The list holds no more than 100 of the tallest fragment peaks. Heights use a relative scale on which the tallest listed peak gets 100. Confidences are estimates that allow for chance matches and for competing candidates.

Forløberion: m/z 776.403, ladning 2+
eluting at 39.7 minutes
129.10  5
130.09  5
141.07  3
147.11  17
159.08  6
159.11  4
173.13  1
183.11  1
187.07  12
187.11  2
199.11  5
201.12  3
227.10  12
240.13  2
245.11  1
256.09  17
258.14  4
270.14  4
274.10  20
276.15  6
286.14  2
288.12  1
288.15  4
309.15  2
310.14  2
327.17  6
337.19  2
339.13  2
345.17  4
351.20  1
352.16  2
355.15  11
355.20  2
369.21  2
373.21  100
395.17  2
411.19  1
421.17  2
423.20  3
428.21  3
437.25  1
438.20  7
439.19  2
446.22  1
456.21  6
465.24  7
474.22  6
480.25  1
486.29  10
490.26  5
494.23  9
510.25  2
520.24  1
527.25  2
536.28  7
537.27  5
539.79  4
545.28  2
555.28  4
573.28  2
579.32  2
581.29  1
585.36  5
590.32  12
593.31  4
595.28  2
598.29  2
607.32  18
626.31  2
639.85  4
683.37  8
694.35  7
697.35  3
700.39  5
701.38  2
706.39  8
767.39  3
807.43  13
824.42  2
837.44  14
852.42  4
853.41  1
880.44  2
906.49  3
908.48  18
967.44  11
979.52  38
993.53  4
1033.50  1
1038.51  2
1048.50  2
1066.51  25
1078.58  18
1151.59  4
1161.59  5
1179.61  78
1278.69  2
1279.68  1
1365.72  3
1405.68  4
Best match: GESVTVAAHDVIPEK (confidence 99%)
Modified residues: none
Backbone bonds with an ion: 13 of 14
Protein match: Guanyl-specific ribonuclease pgl-3 (pgl-3, G5EBV6)
Organism: Caenorhabditis elegans
Termini: one end was not made by the enzyme
Order not fixed by the main ion series: G1-E2
Marked peaks: 373.21 [y3], 979.52 [y9], 1066.51 [b11], 274.10 [b3], 908.48 [y8], 1078.58 [y10], 147.11 [y1], 256.09 [b3-H2O], 837.44 [y7], 227.10 [internal PE], 590.32 [y11(2+)], 187.07 [b2], 967.44 [b10], 486.29 [y4], 683.37 [y13(2+)], 465.24 [internal HDVI], 694.35 [b14-H2O(2+)], 456.21 [b5-H2O], 474.22 [b5], 276.15 [y2], 159.08 [a2], 1161.59 [b12-H2O], 129.10 [y1-H2O], 700.39 [y6], 585.36 [y5], 490.26 [y9(2+)], 199.11 [internal PE-CO], 130.09 [y1-NH3], 288.15 [internal SVT], 555.28 [b6-H2O], 852.42 [b9], 639.85 [y12(2+)], 539.79 [y10(2+)], 258.14 [y2-H2O], 1405.68 [b14], 270.14 [internal SVT-H2O], 159.11 [internal SV-CO], 767.39 [p-H2O(2+)], 201.12 [internal VT], 697.35 [b8-H2O], 626.31 [b7-H2O], 1278.69 [y12], 187.11 [internal SV], 395.17 [internal AAHD], 573.28 [b6], 1038.51 [a11], 1048.50 [b11-H2O], 824.42 [a9], 173.13 [internal VT-CO], 446.22 [a5], 581.29 [b12-H2O(2+)], 183.11 [internal VT-H2O]

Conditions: The material is from Caenorhabditis elegans. Sample details: material: embryos; treatment: heat stress (26 °C); extract: GFP-Trap immunoprecipitation. The protease used was trypsin. Instrument = Orbitrap Exploris 480; fragmentation = HCD.